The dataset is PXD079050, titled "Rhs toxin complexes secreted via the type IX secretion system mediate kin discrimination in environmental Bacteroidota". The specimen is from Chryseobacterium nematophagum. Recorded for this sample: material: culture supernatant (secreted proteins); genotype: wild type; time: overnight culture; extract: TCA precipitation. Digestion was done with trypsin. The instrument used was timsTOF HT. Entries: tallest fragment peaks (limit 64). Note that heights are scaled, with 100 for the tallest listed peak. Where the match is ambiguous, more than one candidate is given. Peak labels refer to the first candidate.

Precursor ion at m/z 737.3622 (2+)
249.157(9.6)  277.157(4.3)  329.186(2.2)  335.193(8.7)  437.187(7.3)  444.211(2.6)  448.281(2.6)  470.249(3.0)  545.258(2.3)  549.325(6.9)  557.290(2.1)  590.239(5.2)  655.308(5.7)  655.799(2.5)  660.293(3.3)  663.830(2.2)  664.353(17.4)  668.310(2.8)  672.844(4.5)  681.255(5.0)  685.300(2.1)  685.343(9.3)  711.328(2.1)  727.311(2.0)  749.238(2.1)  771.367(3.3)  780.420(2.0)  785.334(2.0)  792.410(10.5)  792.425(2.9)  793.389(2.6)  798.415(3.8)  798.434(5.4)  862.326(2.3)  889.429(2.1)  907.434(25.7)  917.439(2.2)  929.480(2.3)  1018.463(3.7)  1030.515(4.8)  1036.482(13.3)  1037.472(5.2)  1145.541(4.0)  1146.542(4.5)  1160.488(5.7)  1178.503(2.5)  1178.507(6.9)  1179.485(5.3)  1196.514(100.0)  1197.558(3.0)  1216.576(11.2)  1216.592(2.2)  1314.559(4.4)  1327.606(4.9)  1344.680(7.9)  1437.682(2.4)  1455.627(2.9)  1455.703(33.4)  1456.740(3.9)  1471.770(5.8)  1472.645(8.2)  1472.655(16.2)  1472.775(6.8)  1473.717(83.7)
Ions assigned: 470.249 (y3 +WHK), 557.290 (y4 +S), 685.343 (y5 +Q), 798.434 (y6 +I), 929.480 (y7 +M), 1030.515 (y8 +T), 1145.541 (y9 +D), 1216.576 (y10 +A), 1344.680 (y11 +K), 672.844 (y11++), 329.186 (b3 +EKA), 444.211 (b4 +D), 545.258 (b5 +T), 917.439 (b8 +MIQ), 1327.606 (b11 +SWH), 668.310 (y5-NH3), 780.420 (y6-H2O), 663.830 (y11-H2O++), 771.367 (b7-H2O), 655.308 (b11-H2O++), 655.799 (b11-NH3++), 1473.717 (prec), 1146.542 (y9 iso1)
Leading candidate: EKADTMIQSWHK (99%)
PTMs: none
Formula: C64H100N18O20S
Calculated mass: 1472.7082 Da
Mass error: +1.1 ppm
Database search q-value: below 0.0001
Taxon: Chryseobacterium nematophagum
Precursor neutral mass: 1472.710 Da